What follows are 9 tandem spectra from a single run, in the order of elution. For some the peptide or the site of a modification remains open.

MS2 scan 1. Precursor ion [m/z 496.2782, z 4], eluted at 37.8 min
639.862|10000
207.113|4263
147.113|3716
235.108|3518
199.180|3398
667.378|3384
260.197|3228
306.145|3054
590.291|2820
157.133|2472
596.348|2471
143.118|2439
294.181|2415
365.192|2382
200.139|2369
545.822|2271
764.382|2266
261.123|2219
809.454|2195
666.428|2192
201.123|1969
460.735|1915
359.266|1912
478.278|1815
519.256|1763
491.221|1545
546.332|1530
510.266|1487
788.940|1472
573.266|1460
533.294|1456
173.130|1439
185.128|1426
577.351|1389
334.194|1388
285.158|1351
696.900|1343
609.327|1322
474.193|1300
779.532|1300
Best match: YAAVNALSTSSHLGHIVLK selected as M+1
Estimated confidence: 0.99
Modifications: none
Precursor neutral mass: 1981.084 Da (M+1 peak)
Labelled peaks:
* 639.862 = y12^2+
* 207.113 = a2
* 147.113 = y1
* 235.108 = b2
* 260.197 = y2
* 306.145 = b3
* 590.291 = b6
* 157.133 = AL-CO internal
* 596.348 = y11^2+
* 545.822 = y10^2+
* 666.428 = y6
* 201.123 = LS internal
* 359.266 = y3
* 519.256 = b5
* 788.940 = y15^2+
* 573.266 = b6-NH3
* 173.130 = LS-CO internal
* 185.128 = AL internal
* 285.158 = AVN internal

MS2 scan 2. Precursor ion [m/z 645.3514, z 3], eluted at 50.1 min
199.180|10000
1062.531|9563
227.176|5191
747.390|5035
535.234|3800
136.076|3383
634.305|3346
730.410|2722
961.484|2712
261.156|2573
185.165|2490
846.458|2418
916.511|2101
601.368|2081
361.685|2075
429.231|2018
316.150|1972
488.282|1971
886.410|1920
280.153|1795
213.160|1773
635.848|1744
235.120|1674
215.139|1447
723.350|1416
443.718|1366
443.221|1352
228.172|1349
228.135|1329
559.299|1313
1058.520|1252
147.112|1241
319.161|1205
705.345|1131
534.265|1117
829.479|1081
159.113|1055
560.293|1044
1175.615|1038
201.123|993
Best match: QTIPHYYLSVEININK selected as M+2
Estimated confidence: 0.90
Modifications: none
Precursor neutral mass: 1933.032 Da (M+2 peak)
Labelled peaks:
* 136.076 = imm Y
* 730.410 = y6
* 261.156 = y2
* 916.511 = y8
* 601.368 = y5
* 361.685 = b6-H2O^2+
* 316.150 = SVE internal
* 488.282 = y4
* 886.410 = b7-NH3
* 280.153 = b5-H2O^2+
* 723.350 = b6-NH3
* 443.221 = b7-H2O^2+
* 559.299 = b5-H2O
* 147.112 = y1
* 829.479 = y7

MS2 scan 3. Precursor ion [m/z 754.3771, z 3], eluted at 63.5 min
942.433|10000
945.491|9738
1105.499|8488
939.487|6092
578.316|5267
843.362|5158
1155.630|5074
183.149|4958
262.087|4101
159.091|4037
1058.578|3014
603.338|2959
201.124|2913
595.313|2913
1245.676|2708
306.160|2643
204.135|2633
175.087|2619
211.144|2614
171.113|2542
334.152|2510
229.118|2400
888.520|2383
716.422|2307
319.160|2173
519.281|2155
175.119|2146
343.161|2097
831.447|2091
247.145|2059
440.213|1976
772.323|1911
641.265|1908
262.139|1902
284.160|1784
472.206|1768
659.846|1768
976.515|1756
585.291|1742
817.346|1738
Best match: YDAGDHLAVYPINDIELVDK selected as M+1
Estimated confidence: 0.99
Modifications: none
Precursor neutral mass: 2260.109 Da (M+1 peak)
Labelled peaks:
* 942.433 = b9
* 945.491 = y8
* 1105.499 = b10
* 578.316 = y10^2+
* 843.362 = b8
* 1155.630 = y10
* 183.149 = PI-CO internal
* 1058.578 = y9
* 603.338 = y5
* 201.124 = DI-CO internal
* 211.144 = PI internal
* 171.113 = AV internal
* 229.118 = DI internal
* 716.422 = y6
* 343.161 = IND internal
* 831.447 = y7
* 440.213 = PIND internal
* 772.323 = b7
* 262.139 = y2
* 472.206 = NDIE internal
* 659.846 = y11^2+

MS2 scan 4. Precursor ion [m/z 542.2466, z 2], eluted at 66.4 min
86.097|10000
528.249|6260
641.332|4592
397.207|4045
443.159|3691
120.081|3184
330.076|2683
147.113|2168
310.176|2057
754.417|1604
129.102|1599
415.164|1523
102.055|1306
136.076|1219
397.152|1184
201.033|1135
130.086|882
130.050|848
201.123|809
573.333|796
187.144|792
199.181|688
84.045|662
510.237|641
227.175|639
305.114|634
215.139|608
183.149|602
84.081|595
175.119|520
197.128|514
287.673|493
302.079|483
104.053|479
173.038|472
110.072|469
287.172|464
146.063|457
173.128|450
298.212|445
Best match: C(pyrocam)GELLMSYK
Estimated confidence: 0.75
Precursor neutral mass: 1082.479 Da
Labelled peaks:
* 86.097 = imm L/I
* 528.249 = y4
* 641.332 = y5
* 397.207 = y3
* 443.159 = b4
* 330.076 = b3
* 147.113 = y1
* 310.176 = y2
* 754.417 = y6
* 129.102 = y1-H2O
* 415.164 = a4
* 102.055 = imm E
* 136.076 = imm Y
* 201.033 = b2
* 130.086 = y1-NH3
* 199.181 = LL-CO internal
* 84.045 = imm E-H2O
* 510.237 = y4-H2O
* 227.175 = LL internal
* 84.081 = imm K-NH3
* 302.079 = a3
* 104.053 = imm M
* 173.038 = a2

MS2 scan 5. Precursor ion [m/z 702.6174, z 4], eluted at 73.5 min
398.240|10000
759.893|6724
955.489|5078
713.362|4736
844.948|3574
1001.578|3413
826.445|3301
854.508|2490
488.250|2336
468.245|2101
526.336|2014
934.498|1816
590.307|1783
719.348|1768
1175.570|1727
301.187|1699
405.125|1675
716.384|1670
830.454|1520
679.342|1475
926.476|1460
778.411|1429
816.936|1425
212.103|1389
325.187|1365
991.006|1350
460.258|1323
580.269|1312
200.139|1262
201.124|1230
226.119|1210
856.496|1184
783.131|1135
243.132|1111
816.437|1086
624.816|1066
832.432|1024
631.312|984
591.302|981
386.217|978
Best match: YPNIPGALEYGISSDDIFSLQKPPGK selected as M+1
Estimated confidence: 0.98
Modifications: none
Precursor neutral mass: 2806.440 Da (M+1 peak)
Labelled peaks:
* 398.240 = y4
* 759.893 = y14^2+
* 955.489 = b9
* 713.362 = b7
* 844.948 = y16^2+
* 1001.578 = y9
* 826.445 = b8
* 854.508 = y8
* 488.250 = b4
* 468.245 = PGALE internal
* 526.336 = y5
* 1175.570 = b11
* 301.187 = y3
* 405.125 = SSDD internal
* 716.384 = y13^2+
* 926.476 = y17^2+
* 816.936 = y15^2+ isotope
* 212.103 = PN internal
* 325.187 = PNI internal
* 991.006 = y18^2+
* 460.258 = a4
* 201.124 = IS internal
* 226.119 = PGA internal
* 243.132 = LE internal
* 816.437 = y15^2+
* 631.312 = PGALEY internal

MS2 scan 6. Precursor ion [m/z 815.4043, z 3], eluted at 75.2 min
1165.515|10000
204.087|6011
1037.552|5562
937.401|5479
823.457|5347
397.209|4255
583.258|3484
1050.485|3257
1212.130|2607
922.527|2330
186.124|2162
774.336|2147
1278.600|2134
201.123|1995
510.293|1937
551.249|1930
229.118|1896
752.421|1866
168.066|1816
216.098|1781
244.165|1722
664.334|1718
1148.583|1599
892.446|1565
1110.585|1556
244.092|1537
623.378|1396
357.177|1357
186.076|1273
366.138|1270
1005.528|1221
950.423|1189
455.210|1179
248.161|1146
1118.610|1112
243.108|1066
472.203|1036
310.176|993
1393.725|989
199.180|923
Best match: TNTDRDAYIDIQDVAELISYK selected as M+1
Estimated confidence: 0.99
Modifications: none
Precursor neutral mass: 2443.191 Da (M+1 peak)
Labelled peaks:
* 1165.515 = b10
* 1037.552 = y9
* 937.401 = b8
* 823.457 = y7
* 397.209 = y3
* 583.258 = b10^2+
* 1050.485 = b9
* 922.527 = y8
* 774.336 = b7
* 1278.600 = b11
* 201.123 = IS internal
* 510.293 = y4
* 229.118 = ID internal
* 752.421 = y6
* 216.098 = b2
* 1148.583 = y10-NH3
* 244.092 = QD internal
* 623.378 = y5
* 357.177 = DIQ internal
* 472.203 = DIQD internal
* 310.176 = y2
* 1393.725 = y12

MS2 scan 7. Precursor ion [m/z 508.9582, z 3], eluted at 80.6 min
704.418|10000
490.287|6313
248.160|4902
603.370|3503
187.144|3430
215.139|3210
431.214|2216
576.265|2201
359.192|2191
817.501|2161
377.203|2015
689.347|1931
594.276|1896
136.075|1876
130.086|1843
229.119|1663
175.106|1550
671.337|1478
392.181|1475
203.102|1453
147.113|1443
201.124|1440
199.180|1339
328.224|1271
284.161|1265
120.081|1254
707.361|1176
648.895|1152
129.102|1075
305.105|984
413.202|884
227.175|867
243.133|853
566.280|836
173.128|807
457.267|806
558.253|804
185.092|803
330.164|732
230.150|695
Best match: TTVEYLITLLETK selected as M+1
Estimated confidence: 0.99
Modifications: none
Precursor neutral mass: 1523.853 Da (M+1 peak)
Labelled peaks:
* 704.418 = y6
* 490.287 = y4
* 248.160 = y2
* 603.370 = y5
* 187.144 = IT-CO internal
* 215.139 = IT internal
* 431.214 = b4
* 576.265 = b5-H2O
* 359.192 = y3-H2O
* 817.501 = y7
* 377.203 = y3
* 689.347 = b6-H2O
* 594.276 = b5
* 136.075 = imm Y
* 130.086 = y1-NH3
* 229.119 = VE internal
* 175.106 = a2
* 392.181 = VEY internal
* 203.102 = b2
* 147.113 = y1
* 201.124 = TV internal
* 199.180 = LI-CO internal
* 328.224 = LIT internal
* 284.161 = b3-H2O
* 707.361 = b6
* 129.102 = y1-H2O
* 413.202 = b4-H2O
* 227.175 = LI internal
* 243.133 = LE internal
* 566.280 = a5
* 173.128 = TV-CO internal
* 457.267 = TLLE internal
* 185.092 = b2-H2O
* 330.164 = TVE internal
* 230.150 = y2-H2O

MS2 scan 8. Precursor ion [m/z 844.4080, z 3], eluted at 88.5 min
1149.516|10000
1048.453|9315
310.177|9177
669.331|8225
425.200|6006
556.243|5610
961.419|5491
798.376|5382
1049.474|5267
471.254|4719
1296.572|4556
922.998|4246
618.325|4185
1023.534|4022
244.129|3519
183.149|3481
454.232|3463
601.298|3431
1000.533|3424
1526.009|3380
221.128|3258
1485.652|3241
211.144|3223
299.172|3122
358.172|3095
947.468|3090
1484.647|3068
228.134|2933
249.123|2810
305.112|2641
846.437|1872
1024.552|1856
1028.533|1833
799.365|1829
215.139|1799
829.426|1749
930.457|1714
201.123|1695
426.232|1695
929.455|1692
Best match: TAANLFLDTVSTFTSYELMDYK selected as M+1
Estimated confidence: 0.99
Modifications: none
Precursor neutral mass: 2530.202 Da (M+1 peak)
Labelled peaks:
* 1149.516 = y9
* 1048.453 = y8
* 310.177 = y2
* 669.331 = y5
* 425.200 = y3
* 556.243 = y4
* 961.419 = y7
* 798.376 = y6
* 471.254 = b5
* 1296.572 = y10
* 618.325 = b6
* 244.129 = b3
* 454.232 = b5-NH3
* 601.298 = b6-NH3
* 221.128 = TF-CO internal
* 1485.652 = y12 isotope
* 299.172 = ANL internal
* 358.172 = b4
* 947.468 = b9
* 1484.647 = y12
* 228.134 = NL internal
* 249.123 = TF internal
* 846.437 = b8
* 1028.533 = b10-H2O
* 829.426 = b8-NH3
* 930.457 = b9-NH3
* 201.123 = TV internal
* 929.455 = b9-H2O

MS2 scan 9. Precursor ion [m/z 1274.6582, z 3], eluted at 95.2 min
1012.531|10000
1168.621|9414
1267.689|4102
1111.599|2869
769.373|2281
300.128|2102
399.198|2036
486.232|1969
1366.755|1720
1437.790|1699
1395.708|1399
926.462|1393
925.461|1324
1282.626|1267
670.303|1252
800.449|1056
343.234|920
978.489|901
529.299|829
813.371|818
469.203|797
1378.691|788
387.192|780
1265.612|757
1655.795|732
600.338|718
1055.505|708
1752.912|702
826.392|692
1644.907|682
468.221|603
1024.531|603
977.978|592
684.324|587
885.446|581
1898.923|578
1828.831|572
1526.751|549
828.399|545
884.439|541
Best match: GNQVSPTELENLIMEIEGITDVAVVGVPDSLAGEVPK selected as M+2
Estimated confidence: 0.99
Modifications: none
Precursor neutral mass: 3820.953 Da (M+2 peak)
Labelled peaks:
* 1012.531 = y10
* 1168.621 = y12
* 1267.689 = y13
* 1111.599 = y11
* 300.128 = b3
* 399.198 = b4
* 486.232 = b5
* 1366.755 = y14
* 1437.790 = y15
* 1395.708 = b13
* 926.462 = b9
* 1282.626 = b12
* 800.449 = y8
* 343.234 = y3
* 529.299 = y5
* 813.371 = b8
* 469.203 = b5-NH3
* 1378.691 = b13-NH3
* 1265.612 = b12-NH3
* 1655.795 = b15
* 600.338 = y6
* 1055.505 = b10
* 468.221 = b5-H2O
* 684.324 = b7
* 1526.751 = b14

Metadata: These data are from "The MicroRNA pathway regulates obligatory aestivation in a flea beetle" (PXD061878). The sample is from Psylliodes chrysocephalus. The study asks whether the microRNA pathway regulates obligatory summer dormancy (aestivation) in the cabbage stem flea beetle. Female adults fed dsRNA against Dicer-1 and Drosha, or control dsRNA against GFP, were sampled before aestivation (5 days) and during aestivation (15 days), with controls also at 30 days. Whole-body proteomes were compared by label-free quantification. Conditions of this sample: material: whole body, adult females (pool of 4). The digest was prepared with trypsin. Acquisition details: instrument Q Exactive, fragmentation HCD.